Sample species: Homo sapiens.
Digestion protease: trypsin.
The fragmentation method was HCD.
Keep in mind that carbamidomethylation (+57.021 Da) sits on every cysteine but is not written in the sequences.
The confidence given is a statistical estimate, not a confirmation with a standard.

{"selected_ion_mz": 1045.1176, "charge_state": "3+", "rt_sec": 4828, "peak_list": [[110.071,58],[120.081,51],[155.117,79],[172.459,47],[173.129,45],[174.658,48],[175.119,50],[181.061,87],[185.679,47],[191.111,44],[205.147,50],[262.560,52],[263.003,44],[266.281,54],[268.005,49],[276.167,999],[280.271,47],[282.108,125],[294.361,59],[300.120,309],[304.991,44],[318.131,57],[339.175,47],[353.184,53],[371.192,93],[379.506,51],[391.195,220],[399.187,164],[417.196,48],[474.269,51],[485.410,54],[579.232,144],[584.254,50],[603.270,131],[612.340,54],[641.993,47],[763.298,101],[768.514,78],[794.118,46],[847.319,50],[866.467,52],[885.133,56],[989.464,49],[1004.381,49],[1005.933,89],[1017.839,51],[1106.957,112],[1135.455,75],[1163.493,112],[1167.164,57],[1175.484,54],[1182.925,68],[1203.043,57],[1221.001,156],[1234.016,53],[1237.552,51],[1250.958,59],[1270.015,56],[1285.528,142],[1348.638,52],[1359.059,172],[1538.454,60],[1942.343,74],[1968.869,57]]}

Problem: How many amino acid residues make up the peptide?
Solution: Its length is 26 residues.

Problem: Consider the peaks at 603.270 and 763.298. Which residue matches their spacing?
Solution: The interval measures 160.028 and matches cysteine (C) with carbamidomethylation, residue mass 160.031.

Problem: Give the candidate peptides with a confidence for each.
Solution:
#1 ESTVFEDLSDEAERDEYELLCPDN[+0.9840]TR	99%

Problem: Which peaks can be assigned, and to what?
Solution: imm. F at 120.081, y1 at 175.119, y2 at 276.167, b3-H2O at 300.120, b3 at 318.131, y3 at 391.195, b4-H2O at 399.187, b4 at 417.196, y5 at 603.270, y6 at 763.298, y8 at 989.464, y16++ at 1005.933, y18++ at 1106.957, y19++ at 1163.493, y20++ at 1221.001, y21++ at 1285.528, y22++ at 1359.059

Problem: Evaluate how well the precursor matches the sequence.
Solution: Using the theoretical m/z of 1045.1191, one obtains an error of -1.4 ppm.

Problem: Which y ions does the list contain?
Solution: y1, y2, y3, y5, y6, y8, y16, y18, y19, y20, y21 and y22.

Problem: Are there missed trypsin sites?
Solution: 1; cleavage was missed after R14.

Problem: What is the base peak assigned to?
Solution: The peak at m/z 276.167 is assigned to y2, which represents the last 2 residues (TR), charge 1+.